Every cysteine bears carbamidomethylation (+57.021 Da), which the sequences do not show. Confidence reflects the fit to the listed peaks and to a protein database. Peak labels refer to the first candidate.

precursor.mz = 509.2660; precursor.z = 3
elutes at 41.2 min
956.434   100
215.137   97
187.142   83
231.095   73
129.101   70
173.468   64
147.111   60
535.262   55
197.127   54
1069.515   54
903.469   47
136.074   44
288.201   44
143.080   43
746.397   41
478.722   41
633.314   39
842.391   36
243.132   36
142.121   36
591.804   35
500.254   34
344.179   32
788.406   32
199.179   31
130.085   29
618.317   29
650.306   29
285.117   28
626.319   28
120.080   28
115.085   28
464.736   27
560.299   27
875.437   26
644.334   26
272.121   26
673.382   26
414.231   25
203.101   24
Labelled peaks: 956.434: y8, 215.137: b2, 187.142: a2, 231.095: int TE, 129.101: y1-H2O, 147.111: y1, 535.262: y9^2+, 197.127: b2-H2O, 1069.515: y9, 478.722: y8^2+, 842.391: y7, 243.132: int EI, 591.804: y10^2+, 344.179: b3, 130.085: y1-NH3, 626.319: y5, 203.101: int TE-CO
Best hit: LTEIINTDHENVK
Posterior probability: 99%
Modifications: none; Formula: C65H108N18O24; Share of listed intensity explained: 54%; Cleavages seen: 7 of 12; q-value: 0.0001

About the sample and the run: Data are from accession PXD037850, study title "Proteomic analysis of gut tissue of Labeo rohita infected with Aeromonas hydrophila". Sample origin: Labeo rohita. Conditions of this sample: material: intestine tissue; treatment: vehicle (PBS injection); time: 48 hours post infection. Digested with trypsin. Mass spectrometer: Orbitrap Fusion. Fragmentation method: HCD.